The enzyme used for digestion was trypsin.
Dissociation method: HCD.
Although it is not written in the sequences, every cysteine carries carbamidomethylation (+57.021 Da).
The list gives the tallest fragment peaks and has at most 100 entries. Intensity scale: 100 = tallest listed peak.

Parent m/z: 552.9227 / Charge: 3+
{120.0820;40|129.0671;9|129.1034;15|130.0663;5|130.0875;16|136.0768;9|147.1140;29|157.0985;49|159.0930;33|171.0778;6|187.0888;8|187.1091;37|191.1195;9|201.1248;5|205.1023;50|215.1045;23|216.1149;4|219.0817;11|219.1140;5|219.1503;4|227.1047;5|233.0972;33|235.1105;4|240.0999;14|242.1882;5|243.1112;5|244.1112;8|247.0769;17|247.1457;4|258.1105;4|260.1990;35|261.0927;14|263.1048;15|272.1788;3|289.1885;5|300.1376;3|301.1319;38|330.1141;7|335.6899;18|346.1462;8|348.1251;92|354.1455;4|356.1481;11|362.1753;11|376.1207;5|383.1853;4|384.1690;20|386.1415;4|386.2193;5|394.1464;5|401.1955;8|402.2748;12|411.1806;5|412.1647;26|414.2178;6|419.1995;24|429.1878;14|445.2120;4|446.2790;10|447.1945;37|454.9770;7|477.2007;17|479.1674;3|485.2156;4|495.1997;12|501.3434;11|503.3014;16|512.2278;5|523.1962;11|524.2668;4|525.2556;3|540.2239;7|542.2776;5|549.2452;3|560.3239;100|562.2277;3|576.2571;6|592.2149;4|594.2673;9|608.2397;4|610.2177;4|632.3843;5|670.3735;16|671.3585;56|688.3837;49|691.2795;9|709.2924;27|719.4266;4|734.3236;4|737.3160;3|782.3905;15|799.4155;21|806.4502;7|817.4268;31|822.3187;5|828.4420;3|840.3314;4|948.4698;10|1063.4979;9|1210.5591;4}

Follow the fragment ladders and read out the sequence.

For precursor m/z 552.9227 and charge 3+: neutral mass 1655.746 Da.

From the C-terminus, the y series, with water plus one proton (19.018) as its origin:
y1 147.1140: +128.0962 = K
y2 260.1990: +113.0850 = L/I
y3 446.2790: +186.0800 = W
y4 503.3014: +57.0224 = G
y5 560.3239: +57.0225 = G
y6 688.3837: +128.0598 = Q
y7 817.4268: +129.0431 = E
y8 948.4698: +131.0430 = M
y9 1063.4979: +115.0281 = D
y10 1210.5591: +147.0612 = F
Intact peptide (MH+) less the final y ion: 446.19 = an unread stretch

b ions in order from the N-terminus, measured from a proton (1.007):
b2 233.0972: +232.0899 = a mass that would fit M + T
b3 348.1251: +115.0279 = D
b4 447.1945: +99.0694 = V
b5 594.2673: +147.0728 = F
b6 709.2924: +115.0251 = D
b7 840.3314: +131.0390 = M

Partial sequence: [232.0899 Da]DVFDMEQGGWLK. I and L are not distinguished.

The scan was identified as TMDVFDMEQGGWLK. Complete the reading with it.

Gap 232.0899 -> TM (232.088)
Total: 1655.732 Da calculated, 1655.746 Da from the precursor.

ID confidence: near certain
Ion assignments:
- 120.0820: imm(F)
- 129.1034: y1-H2O
- 130.0875: y1-NH3
- 147.1140: y1
- 159.0930: imm(W)
- 187.1091: int(DV-CO)
- 205.1023: a2
- 215.1045: int(DV)
- 216.1149: int(GW-CO)
- 219.0817: int(MD-CO)
- 219.1503: int(VF-CO)
- 233.0972: b2
- 235.1105: int(FD-CO)
- 240.0999: int(EQ-H2O)
- 242.1882: y2-H2O
- 243.1112: int(QGG)
- 244.1112: int(GW)
- 247.0769: int(MD)
- 247.1457: int(VF)
- 258.1105: int(EQ)
- 260.1990: y2
- 261.0927: int(ME)
- 263.1048: int(FD)
- 301.1319: int(GGW)
- 330.1141: b3-H2O
- 346.1462: int(MDV)
- 348.1251: b3
- 362.1753: int(DVF)
- 376.1207: int(DME)
- 394.1464: int(FDM)
- 414.2178: int(GGWL)
- 419.1995: a4
- 429.1878: b4-H2O
- 446.2790: y3
- 447.1945: b4
- 477.2007: int(DVFD)
- 503.3014: y4
- 560.3239: y5
- 576.2571: b5-H2O
- 594.2673: b5
- 671.3585: y6-NH3
- 688.3837: y6
- 691.2795: b6-H2O
- 709.2924: b6
- 799.4155: y7-H2O
- 817.4268: y7
- 822.3187: b7-H2O
- 840.3314: b7
- 948.4698: y8
- 1063.4979: y9
- 1210.5591: y10